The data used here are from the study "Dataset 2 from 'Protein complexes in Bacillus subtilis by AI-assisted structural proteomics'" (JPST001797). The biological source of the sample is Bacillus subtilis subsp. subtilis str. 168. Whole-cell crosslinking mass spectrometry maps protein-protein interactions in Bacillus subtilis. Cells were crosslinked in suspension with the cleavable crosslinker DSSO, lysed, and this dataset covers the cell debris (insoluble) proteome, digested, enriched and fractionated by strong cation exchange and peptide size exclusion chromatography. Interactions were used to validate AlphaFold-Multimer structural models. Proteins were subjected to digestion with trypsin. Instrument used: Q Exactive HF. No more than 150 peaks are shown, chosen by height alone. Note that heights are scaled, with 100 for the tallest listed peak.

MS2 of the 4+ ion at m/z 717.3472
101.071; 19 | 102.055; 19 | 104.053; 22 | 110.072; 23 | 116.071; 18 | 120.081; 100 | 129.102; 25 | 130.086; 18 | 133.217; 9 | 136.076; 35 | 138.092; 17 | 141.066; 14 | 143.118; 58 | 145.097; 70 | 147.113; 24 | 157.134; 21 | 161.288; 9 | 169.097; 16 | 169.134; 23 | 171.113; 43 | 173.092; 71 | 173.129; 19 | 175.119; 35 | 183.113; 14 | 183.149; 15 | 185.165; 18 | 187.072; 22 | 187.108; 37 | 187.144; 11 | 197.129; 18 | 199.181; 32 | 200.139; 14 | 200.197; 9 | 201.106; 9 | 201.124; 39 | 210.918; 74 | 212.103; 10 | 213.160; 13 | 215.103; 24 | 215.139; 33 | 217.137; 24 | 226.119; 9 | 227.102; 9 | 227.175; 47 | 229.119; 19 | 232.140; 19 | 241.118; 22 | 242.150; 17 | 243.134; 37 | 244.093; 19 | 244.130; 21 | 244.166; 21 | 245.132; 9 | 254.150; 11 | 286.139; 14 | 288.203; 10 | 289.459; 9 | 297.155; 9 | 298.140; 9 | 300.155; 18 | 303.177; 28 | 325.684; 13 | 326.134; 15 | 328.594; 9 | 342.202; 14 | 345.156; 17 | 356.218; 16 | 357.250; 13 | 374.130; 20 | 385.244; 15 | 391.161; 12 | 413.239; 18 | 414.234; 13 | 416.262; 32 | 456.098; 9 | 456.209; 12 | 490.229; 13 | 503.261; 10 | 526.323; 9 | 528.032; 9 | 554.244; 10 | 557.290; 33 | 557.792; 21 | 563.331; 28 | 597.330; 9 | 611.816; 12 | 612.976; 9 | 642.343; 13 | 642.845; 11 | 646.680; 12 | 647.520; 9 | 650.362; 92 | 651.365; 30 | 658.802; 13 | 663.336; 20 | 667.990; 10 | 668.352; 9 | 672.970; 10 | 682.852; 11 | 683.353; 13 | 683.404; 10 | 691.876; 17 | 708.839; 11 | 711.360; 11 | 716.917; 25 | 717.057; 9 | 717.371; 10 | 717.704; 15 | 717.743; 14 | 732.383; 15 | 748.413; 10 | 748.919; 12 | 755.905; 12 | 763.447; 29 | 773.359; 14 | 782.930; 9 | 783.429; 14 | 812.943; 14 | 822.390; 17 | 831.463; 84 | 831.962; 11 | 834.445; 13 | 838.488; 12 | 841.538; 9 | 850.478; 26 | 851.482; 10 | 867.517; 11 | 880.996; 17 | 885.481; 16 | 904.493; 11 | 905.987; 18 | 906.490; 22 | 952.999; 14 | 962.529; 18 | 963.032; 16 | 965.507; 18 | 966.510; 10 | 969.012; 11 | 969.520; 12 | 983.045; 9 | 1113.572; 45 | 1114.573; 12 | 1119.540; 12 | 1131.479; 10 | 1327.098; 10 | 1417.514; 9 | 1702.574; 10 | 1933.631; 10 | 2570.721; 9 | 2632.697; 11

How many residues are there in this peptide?
27 residues in total.

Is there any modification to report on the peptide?
No, none.

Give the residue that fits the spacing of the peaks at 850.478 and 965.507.
The step is 115.029; aspartate (D) has residue mass 115.027 and matches it.

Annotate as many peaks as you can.
175.119 = y1; 303.177 = y2; 416.262 = y3; 563.331 = y4; 650.362 = y5; 325.684 = y5++; 763.447 = y6; 850.478 = y7; 965.507 = y8; 173.092 = b2; 244.130 = b3; 414.234 = b5; 658.802 = b13++; 822.390 = b16++; 1119.540 = y10-NH3; 226.119 = b3-H2O; 145.097 = a2; 242.150 = internal AGL; 286.139 = internal GEV; 374.130 = internal SGND; 101.071 = immonium Q; 102.055 = immonium E; 104.053 = immonium M; 110.072 = immonium H; 120.081 = immonium F; 245.132 = b3 isotope; 651.365 = y5 isotope; 851.482 = y7 isotope; 966.510 = y8 isotope

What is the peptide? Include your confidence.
{"TAAGLFDVSHMGEVEVSGNDSLSFLQR": 0.99}

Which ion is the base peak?
Assignment for m/z 120.081: immonium F, i.e. the immonium ion of phenylalanine.

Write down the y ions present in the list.
y1, y2, y3, y4, y5, y6, y7 and y8.

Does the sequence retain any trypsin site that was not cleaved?
None.

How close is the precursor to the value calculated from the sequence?
Expected m/z 717.3474; deviation -0.2 ppm.